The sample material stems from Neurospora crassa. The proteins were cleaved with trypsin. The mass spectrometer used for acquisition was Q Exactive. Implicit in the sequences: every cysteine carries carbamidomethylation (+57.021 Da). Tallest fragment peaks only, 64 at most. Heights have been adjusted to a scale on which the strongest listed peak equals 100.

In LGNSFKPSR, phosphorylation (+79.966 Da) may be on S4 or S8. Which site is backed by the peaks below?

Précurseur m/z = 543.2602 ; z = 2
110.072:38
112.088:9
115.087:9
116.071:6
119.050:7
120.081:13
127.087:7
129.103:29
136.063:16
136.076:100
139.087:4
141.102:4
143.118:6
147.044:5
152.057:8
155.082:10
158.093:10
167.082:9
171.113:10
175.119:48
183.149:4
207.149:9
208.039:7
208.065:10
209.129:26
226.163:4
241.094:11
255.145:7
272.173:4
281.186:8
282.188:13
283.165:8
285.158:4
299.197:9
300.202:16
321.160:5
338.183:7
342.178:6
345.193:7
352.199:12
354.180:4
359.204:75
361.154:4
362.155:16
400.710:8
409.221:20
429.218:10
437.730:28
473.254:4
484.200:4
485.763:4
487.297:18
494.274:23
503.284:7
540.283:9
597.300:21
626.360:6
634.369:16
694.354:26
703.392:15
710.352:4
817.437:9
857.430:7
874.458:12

Putting the modification on S4 matches y3+ at 359.204, y4+ at 487.297 and y5+ at 634.369; putting it on S8 does not. It is on S4, making the peptide LGNS[Phospho]FKPSR.

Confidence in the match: 99%
Matched peaks: 359.204 y3+, 175.119 y1+, 437.730 y8-H3PO4++, 494.274 precursor-H3PO4++, 409.221 y7-H3PO4++, 487.297 y4+, 634.369 y5+, 703.392 y6-H3PO4+, 120.081 immonium F, 874.458 y8-H3PO4+, 352.199 y6-H3PO4++, 158.093 y1-NH3+, 171.113 b2+, 817.437 y7-H3PO4+, 112.088 immonium R-NH3, 342.178 y3-NH3+, 143.118 a2+, 285.158 b3+, 354.180 b4-H3PO4+